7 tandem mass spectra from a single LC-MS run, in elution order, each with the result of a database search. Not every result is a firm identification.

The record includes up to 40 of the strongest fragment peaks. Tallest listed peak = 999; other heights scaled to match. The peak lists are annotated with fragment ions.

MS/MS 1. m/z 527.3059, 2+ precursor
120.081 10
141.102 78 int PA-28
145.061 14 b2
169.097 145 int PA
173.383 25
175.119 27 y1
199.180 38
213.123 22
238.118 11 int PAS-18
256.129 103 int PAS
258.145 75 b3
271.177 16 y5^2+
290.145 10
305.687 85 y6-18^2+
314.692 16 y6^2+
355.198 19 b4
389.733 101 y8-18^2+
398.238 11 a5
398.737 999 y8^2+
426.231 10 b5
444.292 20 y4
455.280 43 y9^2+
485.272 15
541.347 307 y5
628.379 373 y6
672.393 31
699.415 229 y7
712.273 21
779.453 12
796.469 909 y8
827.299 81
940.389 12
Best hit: SGLPASPGLVR
Chance of being right: 99%
PTMs: none

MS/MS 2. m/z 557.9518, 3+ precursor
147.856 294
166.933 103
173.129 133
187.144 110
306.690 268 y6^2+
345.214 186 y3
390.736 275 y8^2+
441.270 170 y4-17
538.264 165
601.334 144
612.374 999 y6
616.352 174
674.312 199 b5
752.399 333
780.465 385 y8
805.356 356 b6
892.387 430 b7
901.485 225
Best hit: KWTEEMSPAPGLPTK
Chance of being right: 90%
PTMs: none

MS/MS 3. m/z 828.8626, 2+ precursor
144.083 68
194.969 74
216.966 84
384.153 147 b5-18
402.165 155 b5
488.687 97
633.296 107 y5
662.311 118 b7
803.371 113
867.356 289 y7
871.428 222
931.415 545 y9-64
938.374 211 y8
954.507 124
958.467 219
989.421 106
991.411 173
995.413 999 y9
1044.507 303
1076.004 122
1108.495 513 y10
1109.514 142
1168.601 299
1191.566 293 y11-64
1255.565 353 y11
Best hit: DSAGAFLGASM[Oxidation]DDIDR
Chance of being right: 90%
PTMs: oxidation on M11

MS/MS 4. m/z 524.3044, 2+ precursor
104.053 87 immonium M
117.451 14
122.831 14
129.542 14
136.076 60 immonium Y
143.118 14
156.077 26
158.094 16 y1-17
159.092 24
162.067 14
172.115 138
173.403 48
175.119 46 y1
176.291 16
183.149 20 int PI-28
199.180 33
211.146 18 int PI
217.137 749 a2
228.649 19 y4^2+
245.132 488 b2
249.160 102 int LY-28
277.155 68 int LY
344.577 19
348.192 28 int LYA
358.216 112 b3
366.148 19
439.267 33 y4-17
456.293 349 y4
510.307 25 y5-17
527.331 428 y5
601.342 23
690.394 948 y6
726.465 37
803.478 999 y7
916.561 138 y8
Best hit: MLLYAPIAR
Chance of being right: 99%
PTMs: none

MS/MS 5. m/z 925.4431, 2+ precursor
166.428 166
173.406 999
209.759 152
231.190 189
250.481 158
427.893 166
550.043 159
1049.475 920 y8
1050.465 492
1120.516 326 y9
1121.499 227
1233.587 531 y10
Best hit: SMVAEVIAPFADEWER
Chance of being right: 60%

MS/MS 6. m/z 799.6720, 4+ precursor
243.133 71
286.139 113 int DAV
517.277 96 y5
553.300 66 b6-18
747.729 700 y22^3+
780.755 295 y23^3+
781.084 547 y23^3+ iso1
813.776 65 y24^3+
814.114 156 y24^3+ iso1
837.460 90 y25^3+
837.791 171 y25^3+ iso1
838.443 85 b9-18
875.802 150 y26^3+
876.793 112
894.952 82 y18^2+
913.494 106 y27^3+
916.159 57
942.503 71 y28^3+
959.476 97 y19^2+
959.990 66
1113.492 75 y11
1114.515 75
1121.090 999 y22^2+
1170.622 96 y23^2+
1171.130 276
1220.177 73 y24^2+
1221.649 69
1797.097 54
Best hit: GAIESLDAVVPLLEHALGLLAGGDTEHPASSR
Chance of being right: 90%
PTMs: none

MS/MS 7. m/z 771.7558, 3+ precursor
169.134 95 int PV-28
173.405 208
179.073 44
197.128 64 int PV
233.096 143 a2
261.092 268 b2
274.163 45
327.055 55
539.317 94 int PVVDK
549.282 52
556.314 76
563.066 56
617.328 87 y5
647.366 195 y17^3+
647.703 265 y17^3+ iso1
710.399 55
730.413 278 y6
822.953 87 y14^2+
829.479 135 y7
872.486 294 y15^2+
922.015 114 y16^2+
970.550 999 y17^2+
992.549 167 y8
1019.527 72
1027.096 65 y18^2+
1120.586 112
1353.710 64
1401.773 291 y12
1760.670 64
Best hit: EMLPVVDKPAIQYVIEEAIR
Chance of being right: 99%
PTMs: none

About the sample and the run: Species of origin: Ferrimicrobium acidiphilum DSM 19497. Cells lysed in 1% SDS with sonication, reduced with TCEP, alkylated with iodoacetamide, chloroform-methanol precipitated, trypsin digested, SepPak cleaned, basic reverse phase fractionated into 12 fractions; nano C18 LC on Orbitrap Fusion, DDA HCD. Sample conditions: strain: DSM 19497; material: cells. Digestion: trypsin. The instrument in this experiment was Orbitrap Fusion; ions were fragmented by HCD.